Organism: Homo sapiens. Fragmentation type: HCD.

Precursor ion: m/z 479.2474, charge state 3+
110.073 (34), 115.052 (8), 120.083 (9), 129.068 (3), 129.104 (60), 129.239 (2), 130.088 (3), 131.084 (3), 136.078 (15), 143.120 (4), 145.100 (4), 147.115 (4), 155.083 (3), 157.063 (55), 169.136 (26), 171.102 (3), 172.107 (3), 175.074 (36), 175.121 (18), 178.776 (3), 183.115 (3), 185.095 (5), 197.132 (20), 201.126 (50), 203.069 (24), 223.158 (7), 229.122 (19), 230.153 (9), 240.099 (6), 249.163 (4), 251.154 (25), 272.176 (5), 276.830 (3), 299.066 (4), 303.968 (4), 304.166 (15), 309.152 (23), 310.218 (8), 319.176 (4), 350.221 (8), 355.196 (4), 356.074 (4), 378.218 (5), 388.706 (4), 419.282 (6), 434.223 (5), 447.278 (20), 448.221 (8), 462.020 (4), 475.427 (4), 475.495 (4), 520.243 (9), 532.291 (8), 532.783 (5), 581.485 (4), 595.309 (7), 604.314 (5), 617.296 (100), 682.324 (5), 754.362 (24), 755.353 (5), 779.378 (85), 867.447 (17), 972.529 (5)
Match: [+42.0106]-KSDPVLHPSEER
Confidence: low
Lower-ranked matches: K[+42.0106]SDPVLHPSEER (very low)
Protein: Endosomal transmembrane epsin interactor 1 (ENTREP1, Q15884) | Measured neutral mass: 1434.720 Da
Peak assignments for the leading candidate: 175.121 y1 | 304.166 y2 | 520.243 y4 | 617.296 y5 | 309.152 y5^2 | 754.362 y6 | 867.447 y7 | 434.223 y7^2 | 532.291 y9^2 | 355.196 y9^3 | 143.120 a1 | 230.153 a2 | 310.218 internal-PVL | 350.221 internal-VLH | 447.278 internal-PVLH | 110.073 H immonium